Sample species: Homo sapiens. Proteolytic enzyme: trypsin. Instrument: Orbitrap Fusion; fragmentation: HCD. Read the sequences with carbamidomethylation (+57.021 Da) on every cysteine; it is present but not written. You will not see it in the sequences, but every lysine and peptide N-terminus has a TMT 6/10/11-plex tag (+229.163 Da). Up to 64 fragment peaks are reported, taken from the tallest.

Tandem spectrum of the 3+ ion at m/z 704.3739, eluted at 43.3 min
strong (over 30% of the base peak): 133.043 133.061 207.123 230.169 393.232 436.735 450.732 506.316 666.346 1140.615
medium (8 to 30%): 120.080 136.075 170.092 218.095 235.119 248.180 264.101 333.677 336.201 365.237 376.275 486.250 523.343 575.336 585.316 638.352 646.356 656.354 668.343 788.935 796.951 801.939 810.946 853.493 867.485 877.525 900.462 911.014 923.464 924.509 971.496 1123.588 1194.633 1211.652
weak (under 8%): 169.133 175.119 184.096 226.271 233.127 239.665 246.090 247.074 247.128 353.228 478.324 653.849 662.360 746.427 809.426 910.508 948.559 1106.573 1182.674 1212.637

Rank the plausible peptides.
YICPHAPVRPVTLNMN
P(correct): 0.99

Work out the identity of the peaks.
{"133.061": "y1", "264.101": "y2", "1140.615": "y10", "1211.652": "y11", "393.232": "b1", "506.316": "b2", "666.346": "b3", "900.462": "b5", "450.732": "b5++", "971.496": "b6", "486.250": "b6++", "662.360": "b9++", "810.946": "b12++", "867.485": "b13++", "924.509": "b14++", "246.090": "y2-H2O", "247.074": "y2-NH3", "1123.588": "y10-NH3", "1194.633": "y11-NH3", "653.849": "b9-NH3++", "801.939": "b12-H2O++", "365.237": "a1", "478.324": "a2", "638.352": "a3", "207.123": "PH-CO internal", "235.119": "PH internal", "353.228": "PVR internal", "133.043": "C(cam) immonium", "136.075": "Y immonium", "230.169": "cleaved tag"}

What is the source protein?
Acyl-protein thioesterase 1 (LYPLA1, O75608), residues 51 to 66.

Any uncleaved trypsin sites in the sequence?
No missed cleavages.